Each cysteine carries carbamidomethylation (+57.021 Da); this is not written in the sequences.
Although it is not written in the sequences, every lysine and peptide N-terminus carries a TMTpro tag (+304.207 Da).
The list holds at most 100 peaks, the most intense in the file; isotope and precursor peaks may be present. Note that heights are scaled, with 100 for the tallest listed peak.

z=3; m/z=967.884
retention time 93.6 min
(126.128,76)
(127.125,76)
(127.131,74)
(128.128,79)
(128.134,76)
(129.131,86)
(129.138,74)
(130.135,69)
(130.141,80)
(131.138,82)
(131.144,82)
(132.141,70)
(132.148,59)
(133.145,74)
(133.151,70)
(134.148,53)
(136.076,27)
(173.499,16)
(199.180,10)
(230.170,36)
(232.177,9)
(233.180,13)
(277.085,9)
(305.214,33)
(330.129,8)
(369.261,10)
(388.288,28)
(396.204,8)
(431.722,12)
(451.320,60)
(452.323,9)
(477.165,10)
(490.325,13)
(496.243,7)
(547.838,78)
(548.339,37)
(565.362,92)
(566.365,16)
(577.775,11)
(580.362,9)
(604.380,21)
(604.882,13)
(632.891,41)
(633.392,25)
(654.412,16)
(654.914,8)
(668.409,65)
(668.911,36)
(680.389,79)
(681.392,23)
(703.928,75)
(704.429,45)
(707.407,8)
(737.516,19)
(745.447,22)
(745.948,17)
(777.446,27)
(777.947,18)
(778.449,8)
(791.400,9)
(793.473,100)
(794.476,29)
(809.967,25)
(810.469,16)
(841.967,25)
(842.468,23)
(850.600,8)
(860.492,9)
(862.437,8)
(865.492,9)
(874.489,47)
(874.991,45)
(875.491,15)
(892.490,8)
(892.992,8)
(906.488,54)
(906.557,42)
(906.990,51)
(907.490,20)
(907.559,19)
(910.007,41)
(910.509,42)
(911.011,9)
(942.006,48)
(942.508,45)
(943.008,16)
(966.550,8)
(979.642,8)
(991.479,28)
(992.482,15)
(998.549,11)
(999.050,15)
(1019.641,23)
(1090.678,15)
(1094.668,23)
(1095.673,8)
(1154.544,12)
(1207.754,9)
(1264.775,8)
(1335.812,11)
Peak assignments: 793.473 y4, 565.362 y2, 129.131 tag reporter, 131.144 tag reporter, 131.138 tag reporter, 130.141 tag reporter, 128.128 tag reporter, 680.389 y3, 547.838 b4²⁺, 128.134 tag reporter, 126.128 tag reporter, 127.125 tag reporter, 703.928 b8²⁺, 129.138 tag reporter, 127.131 tag reporter, 133.145 tag reporter, 133.151 tag reporter, 132.141 tag reporter, 130.135 tag reporter, 668.409 b7²⁺, 451.320 y1, 132.148 tag reporter, 906.488 b11²⁺, 134.148 tag reporter, 906.990 b11²⁺ M+1, 942.006 b12²⁺, 942.508 b12²⁺ M+1, 704.429 b8²⁺ M+1, 906.557 y5, 632.891 b6²⁺, 548.339 b4²⁺ M+1, 668.911 b7²⁺ M+1, 305.214 whole tag, 794.476 y4 M+1, 777.446 b9²⁺, 841.967 b10²⁺, 633.392 b6²⁺ M+1, 1019.641 y6, 842.468 b10²⁺ M+1, 681.392 y3 M+1, 1094.668 b4, 604.380 b5²⁺, 907.490 b11²⁺ M+2, 737.516 b1, 907.559 y5 M+1, 777.947 b9²⁺ M+1, 566.365 y2 M+1, 943.008 b12²⁺ M+2, 1090.678 y7, 999.050 b13²⁺ M+1, 604.882 b5²⁺ M+1, 490.325 b3²⁺, 1335.812 b7, 998.549 b13²⁺, 477.165 internal-AM(ox)EE, 369.261 b1²⁺, 452.323 y1 M+1, 277.085 internal-M(ox)E, 1207.754 b5, 1095.673 b4 M+1, 850.600 b2, 1264.775 b6, 979.642 b3, 778.449 b9²⁺ M+2, 330.129 internal-EEA
Putative IDs:
1. KIEDLGAAM(ox)EEALILDNK 99%
PTMs: oxidation on M9
Chemical formula: C109[13C]21H220N24[15N]6O40S
Explained intensity: 81%
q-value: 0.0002
Order taken from the database: none

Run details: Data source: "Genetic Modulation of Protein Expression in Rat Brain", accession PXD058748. Sample organism: Rattus norvegicus. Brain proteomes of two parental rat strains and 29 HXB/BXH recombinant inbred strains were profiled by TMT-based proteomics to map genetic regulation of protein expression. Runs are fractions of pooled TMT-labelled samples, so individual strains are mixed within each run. Sample details: material: whole brain. For digestion, trypsin was used. Spectra were recorded on Orbitrap Fusion using HCD fragmentation.